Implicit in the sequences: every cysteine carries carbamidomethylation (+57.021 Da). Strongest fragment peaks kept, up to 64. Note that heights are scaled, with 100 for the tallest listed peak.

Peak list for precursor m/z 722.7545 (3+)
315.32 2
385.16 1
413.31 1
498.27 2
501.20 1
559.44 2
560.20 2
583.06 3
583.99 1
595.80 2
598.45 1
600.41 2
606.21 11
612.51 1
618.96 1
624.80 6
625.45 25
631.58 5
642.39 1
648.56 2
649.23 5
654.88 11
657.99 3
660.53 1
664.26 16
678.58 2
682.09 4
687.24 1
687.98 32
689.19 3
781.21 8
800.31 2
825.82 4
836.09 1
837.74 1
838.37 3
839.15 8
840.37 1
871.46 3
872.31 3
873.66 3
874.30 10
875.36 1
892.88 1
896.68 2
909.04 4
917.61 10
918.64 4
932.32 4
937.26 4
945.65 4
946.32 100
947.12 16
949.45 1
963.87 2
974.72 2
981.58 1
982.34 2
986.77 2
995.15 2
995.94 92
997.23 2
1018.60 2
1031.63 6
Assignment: IGVLDPLKVVRTGLVDASGVAS
Confidence: firm
Elemental formula: C96H168N26O30; Theoretical neutral mass: 2165.2420 Da; Error: -0.1 ppm; Backbone bonds with an ion: 5 of 21; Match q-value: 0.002; Protein: Heat shock protein 60, mitochondrial (hsp60, Q09864); Protein positions: 526-547; Species: Schizosaccharomyces pombe; Peptide ends: one end was not made by the enzyme; Order not fixed by the main ion series: I1-V15, D16-A17, S18-G19
Fragment annotation: 606.21 [y7], 664.26 [b20+++], 687.98 [b21+++], 781.21 [b15++], 874.30 [b17++], 917.61 [b18++ or b9-H2O], 946.32 [b19++], 995.94 [b20++]

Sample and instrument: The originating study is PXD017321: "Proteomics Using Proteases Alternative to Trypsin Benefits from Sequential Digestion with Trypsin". The sample was obtained from Schizosaccharomyces pombe OY26. Sample conditions: strain: oy26; material: whole cell lysate; extract: in-gel digest with GluC. Cleaved with Glu-C. Instrument = LTQ Orbitrap Elite; fragmentation = CID. Fragment tolerance: 0.5 m/z.